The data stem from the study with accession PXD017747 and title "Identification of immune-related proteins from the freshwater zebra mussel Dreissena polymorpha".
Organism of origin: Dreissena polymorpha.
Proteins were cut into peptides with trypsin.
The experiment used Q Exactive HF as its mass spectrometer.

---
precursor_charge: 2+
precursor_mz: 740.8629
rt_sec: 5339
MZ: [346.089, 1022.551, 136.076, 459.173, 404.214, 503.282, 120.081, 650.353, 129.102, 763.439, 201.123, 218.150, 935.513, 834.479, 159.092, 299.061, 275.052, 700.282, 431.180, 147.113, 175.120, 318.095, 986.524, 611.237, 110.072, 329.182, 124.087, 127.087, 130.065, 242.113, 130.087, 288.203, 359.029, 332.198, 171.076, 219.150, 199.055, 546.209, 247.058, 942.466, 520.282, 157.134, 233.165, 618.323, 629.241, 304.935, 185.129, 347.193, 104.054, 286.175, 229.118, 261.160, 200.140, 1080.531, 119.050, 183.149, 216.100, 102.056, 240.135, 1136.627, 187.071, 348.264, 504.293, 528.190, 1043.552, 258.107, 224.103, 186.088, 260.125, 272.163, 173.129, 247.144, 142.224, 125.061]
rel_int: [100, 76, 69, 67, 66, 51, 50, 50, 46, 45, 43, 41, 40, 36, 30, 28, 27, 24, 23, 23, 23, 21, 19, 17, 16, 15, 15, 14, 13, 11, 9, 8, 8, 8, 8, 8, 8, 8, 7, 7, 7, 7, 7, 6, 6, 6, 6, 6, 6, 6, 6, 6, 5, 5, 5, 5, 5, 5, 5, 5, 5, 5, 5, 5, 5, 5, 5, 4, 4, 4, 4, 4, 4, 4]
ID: C[+39.9949]MALSTALFVGEAK
Confidence: 75%
Competing matches: something else (prob. 25%)
Precursor neutral mass: 1479.711 Da
Ion assignments: y1 +K 147.113 | y2 +A 218.150 | y3 +E 347.193 | y4 +G 404.214 | y5 +V 503.282 | y6 +F 650.353 | y7 +L 763.439 | y8 +A 834.479 | y9 +T 935.513 | y10 +S 1022.551 | b2 +C[+39.9949]M 275.052 | b3 +A 346.089 | b4 +L 459.173 | b5 +S 546.209 | y1-H2O 129.102 | y1-NH3 130.087 | y2-H2O 200.140 | y2-NH3 201.123 | y3-H2O 329.182 | b5-H2O 528.190 | b6-H2O 629.241 | b7-H2O 700.282 | a2 247.058 | a3 318.095 | a4 431.180 | internal-AL-CO 157.134 | internal-AL 185.129 | internal-GE 187.071 | internal-FV-CO 219.150 | internal-LF-CO 233.165 | internal-STA-H2O 242.113 | internal-FV 247.144 | internal-GEA 258.107 | internal-STA 260.125 | internal-LF 261.160 | internal-ALS 272.163 | internal-TAL 286.175 | internal-ALF 332.198 | immonium E 102.056 | immonium M 104.054 | immonium F 120.081